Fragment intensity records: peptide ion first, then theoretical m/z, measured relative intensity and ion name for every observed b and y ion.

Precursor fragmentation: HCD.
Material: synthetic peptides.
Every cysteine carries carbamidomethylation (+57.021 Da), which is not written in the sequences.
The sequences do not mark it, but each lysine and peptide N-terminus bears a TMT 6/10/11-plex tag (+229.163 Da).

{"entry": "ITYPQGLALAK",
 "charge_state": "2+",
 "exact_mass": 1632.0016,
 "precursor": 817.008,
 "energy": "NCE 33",
 "masses": [607.365, 343.254, 444.302, 1026.651, 376.276, 447.313, 631.434, 560.397, 801.540, 1290.762, 513.829, 1189.714, 832.477, 1002.582, 1073.619, 889.498, 744.518, 1186.703, 595.361, 929.598, 1257.740, 704.418],
 "heights": [100, 92, 89, 80, 53, 47, 32, 27, 26, 24, 20, 12, 10, 10, 9, 8, 7, 7, 6, 6, 6, 3],
 "ann": ["b3", "b1", "b2", "y8", "y1", "y2", "y4", "y3", "y6", "y10", "y8++", "y9", "b5", "b7", "b8", "b6", "y5", "b9", "y9++", "y7", "b10", "b4"]}

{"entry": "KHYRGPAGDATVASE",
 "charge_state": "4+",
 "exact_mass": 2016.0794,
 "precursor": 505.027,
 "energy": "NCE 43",
 "masses": [480.942, 720.909, 148.060, 235.092, 756.428, 504.621, 806.952, 538.304, 522.329, 587.428, 663.396, 294.218, 306.130, 362.747, 442.600, 550.840, 571.326, 634.885, 724.487],
 "heights": [100, 84, 51, 40, 24, 22, 13, 11, 4, 3, 3, 2, 2, 2, 2, 1, 1, 1, 1],
 "ann": ["b9+++", "b9++", "y1", "y2", "b10++", "b10+++", "b11++", "b11+++", "b4++", "b1", "b8++", "b1++", "y3", "b2++", "b8+++", "b5++", "b12+++", "b7++", "b2"]}

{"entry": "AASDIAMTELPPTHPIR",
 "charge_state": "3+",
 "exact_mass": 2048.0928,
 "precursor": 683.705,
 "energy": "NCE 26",
 "masses": [817.468, 409.238, 758.425, 687.387, 1119.555, 720.415, 889.465, 930.552, 1232.639, 574.303, 385.256, 465.780, 1059.595, 1160.642, 175.119, 360.711, 580.825, 990.513, 522.315, 646.345, 832.929, 937.998, 1291.683],
 "heights": [100, 55, 40, 16, 15, 14, 13, 10, 10, 9, 6, 5, 5, 5, 3, 3, 3, 3, 2, 2, 1, 1, 1],
 "ann": ["y7", "y7++", "b6", "b5", "b9", "y6", "b7", "y8", "b10", "b4", "y3", "y8++", "y9", "y10", "y1", "y6++", "y10++", "b8", "y4", "y11++", "b14++", "b16++", "y11"]}

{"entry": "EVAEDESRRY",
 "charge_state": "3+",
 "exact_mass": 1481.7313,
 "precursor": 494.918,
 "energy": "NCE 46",
 "masses": [359.213, 458.281, 529.318, 773.388, 291.161, 355.683, 658.361, 338.182, 562.770, 182.081, 413.196, 513.236, 573.285, 710.358, 902.430, 247.645, 989.462, 1025.465],
 "heights": [100, 76, 45, 18, 17, 13, 12, 11, 4, 3, 3, 3, 2, 2, 2, 1, 1, 1],
 "ann": ["b1", "b2", "b3", "b5", "y4++", "y5++", "b4", "y2", "y9++", "y1", "y6++", "y8++", "b8++", "y5", "b6", "y3++", "b7", "y8"]}

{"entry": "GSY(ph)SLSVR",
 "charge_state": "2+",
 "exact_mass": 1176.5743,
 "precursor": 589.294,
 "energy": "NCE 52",
 "masses": [175.119, 374.224, 704.285, 287.192, 274.187, 361.219, 617.253, 561.336, 474.303, 817.369],
 "heights": [100, 35, 22, 20, 16, 13, 13, 5, 4, 3],
 "ann": ["y1", "b2", "b4", "b1", "y2", "y3", "b3", "y5", "y4", "b5"]}

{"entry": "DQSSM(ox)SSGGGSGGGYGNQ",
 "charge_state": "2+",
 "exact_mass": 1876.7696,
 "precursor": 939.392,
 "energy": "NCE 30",
 "masses": [147.076, 968.419, 794.355, 1397.580, 1226.516, 261.119, 881.387, 1082.462, 1025.441, 1560.643, 318.141, 647.320, 1340.559, 473.256, 1283.537, 1139.484, 652.269, 481.204, 560.288, 345.197, 910.365, 1617.665, 595.247, 796.322, 538.226, 739.301],
 "heights": [100, 85, 82, 82, 64, 62, 53, 53, 52, 52, 51, 47, 46, 44, 43, 40, 38, 33, 33, 27, 23, 23, 20, 16, 14, 12],
 "ann": ["y1", "b7", "b5", "b14", "b11", "y2", "b6", "b9", "b8", "b15", "y3", "b4", "b13", "b2", "b12", "b10", "y7", "y4", "b3", "b1", "y11", "b16", "y6", "y9", "y5", "y8"]}

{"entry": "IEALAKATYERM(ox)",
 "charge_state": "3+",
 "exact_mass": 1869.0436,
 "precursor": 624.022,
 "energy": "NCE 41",
 "masses": [543.334, 542.860, 472.297, 343.254, 774.956, 628.903, 578.379, 656.418, 710.434, 727.455, 166.053, 322.154, 764.406, 699.884],
 "heights": [100, 83, 76, 75, 74, 71, 67, 48, 31, 31, 29, 13, 4, 2],
 "ann": ["b3", "b6++", "b2", "b1", "b10++", "b8++", "b7++", "b4", "b9++", "b5", "y1", "y2", "y11++", "y10++"]}

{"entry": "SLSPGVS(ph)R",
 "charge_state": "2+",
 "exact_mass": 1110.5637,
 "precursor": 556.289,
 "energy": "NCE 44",
 "masses": [517.318, 430.286, 317.202, 671.393, 175.119, 770.461],
 "heights": [100, 51, 50, 47, 29, 5],
 "ann": ["b3", "b2", "b1", "b5", "y1", "b6"]}